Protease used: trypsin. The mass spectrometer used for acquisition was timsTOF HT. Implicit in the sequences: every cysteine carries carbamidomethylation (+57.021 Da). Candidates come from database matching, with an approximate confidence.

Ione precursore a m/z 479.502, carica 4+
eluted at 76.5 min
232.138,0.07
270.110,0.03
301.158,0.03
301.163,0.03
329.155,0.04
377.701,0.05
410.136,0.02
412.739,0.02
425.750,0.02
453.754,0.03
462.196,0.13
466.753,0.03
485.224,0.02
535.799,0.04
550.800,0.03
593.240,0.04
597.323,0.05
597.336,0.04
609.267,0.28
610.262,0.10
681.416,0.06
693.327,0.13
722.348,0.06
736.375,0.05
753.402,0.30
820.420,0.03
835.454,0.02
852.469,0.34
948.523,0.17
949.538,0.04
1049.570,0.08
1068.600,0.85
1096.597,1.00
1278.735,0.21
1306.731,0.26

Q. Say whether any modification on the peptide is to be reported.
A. Affirmative: deamidation on N14.

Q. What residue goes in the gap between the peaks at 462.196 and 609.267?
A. They sit 147.071 apart, and that matches phenylalanine (F) (residue mass 147.068).

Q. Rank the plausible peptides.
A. RLDRPDVPFPLFDN(+0.98)GR (probable)

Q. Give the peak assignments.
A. 232.138 is y(2) | 462.196 is y(4) | 466.753 is b(8)-NH3 2+ | 597.323 is b(10) 2+ | 609.267 is y(5) | 722.348 is y(6) | 736.375 is b(6)-NH3 | 753.402 is b(6) | 835.454 is b(7)-NH3 | 852.469 is b(7) | 949.538 is b(8) | 1068.600 is a(9) | 1096.597 is b(9) | 1278.735 is a(11) | 1306.731 is b(11)